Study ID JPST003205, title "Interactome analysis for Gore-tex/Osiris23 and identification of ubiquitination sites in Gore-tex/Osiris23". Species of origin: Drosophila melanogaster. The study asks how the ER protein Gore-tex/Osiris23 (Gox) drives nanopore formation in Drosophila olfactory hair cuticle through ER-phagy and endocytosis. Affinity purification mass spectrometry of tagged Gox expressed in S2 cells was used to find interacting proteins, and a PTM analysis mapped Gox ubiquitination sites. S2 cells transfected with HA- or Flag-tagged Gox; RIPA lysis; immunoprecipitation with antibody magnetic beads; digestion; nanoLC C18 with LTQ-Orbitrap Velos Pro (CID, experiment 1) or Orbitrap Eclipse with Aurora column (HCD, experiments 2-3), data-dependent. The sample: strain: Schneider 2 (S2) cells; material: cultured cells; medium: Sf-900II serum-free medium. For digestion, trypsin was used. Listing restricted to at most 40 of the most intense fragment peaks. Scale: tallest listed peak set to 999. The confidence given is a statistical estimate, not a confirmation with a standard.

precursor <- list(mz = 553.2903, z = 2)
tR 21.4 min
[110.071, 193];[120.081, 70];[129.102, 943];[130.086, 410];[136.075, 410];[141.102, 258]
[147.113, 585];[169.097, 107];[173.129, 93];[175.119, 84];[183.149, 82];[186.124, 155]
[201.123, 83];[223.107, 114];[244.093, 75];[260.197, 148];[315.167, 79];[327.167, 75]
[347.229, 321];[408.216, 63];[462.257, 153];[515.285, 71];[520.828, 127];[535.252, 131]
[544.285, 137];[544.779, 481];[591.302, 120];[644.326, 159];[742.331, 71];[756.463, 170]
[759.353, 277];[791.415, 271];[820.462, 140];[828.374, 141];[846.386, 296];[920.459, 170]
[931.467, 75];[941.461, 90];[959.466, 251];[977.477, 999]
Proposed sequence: KGESLEDSIK
Posterior probability: 99%
Mods: none; Monoisotopic mass: 1104.5663 Da; Precursor mass error: -0.2 ppm; Share of listed intensity explained: 76%; Bond coverage: 8 of 9; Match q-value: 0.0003; Precursor neutral mass: 1104.566 Da; Order taken from the database: S4-L5
Assignments: 147.113 is y1, 260.197 is y2, 347.229 is y3, 462.257 is y4, 591.302 is y5, 791.415 is y7, 920.459 is y8, 977.477 is y9, 186.124 is b2, 315.167 is b3, 515.285 is b5, 644.326 is b6, 759.353 is b7, 846.386 is b8, 959.466 is b9, 129.102 is y1-H2O, 130.086 is y1-NH3, 169.097 is b2-NH3, 742.331 is b7-NH3, 828.374 is b8-H2O, 941.461 is b9-H2O, 544.285 is p-H2O(2+), 544.779 is p-NH3(2+), 173.129 is internal-SL-CO, 201.123 is internal-SL